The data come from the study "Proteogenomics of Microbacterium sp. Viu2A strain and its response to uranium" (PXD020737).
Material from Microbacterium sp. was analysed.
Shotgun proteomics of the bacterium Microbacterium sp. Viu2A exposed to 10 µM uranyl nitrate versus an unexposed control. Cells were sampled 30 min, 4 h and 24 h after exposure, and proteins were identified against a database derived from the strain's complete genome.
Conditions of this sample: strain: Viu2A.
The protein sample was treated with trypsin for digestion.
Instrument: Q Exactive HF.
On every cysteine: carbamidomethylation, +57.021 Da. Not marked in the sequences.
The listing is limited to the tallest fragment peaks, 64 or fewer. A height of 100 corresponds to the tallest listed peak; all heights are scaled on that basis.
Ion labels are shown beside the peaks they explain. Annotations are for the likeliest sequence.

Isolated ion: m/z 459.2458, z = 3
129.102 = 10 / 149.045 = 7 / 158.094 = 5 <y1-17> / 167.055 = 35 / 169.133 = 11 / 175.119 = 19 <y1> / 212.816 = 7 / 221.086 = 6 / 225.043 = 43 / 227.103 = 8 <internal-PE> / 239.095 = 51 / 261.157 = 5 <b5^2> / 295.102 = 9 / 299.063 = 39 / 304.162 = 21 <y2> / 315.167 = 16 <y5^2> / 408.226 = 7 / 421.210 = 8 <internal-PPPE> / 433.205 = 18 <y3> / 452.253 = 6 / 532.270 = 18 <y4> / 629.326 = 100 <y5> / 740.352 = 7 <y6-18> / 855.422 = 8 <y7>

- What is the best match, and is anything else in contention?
  * PKTPPPEPVEER: 99%

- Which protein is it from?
  DNA topoisomerase (ATP-hydrolyzing) (F6W70_08890, A0AAD3ZZX7, Microbacterium maritypicum), residues 2 to 13; the same sequence is also encoded elsewhere (other genes: 3).

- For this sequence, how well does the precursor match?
  Error +0.9 ppm vs. calculated m/z 459.2454.

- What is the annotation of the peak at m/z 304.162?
  m/z: 304.162 | Ion: y2 | Description: the last 2 residues (ER), charge 1+

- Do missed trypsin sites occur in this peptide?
  1, C-terminal to K2.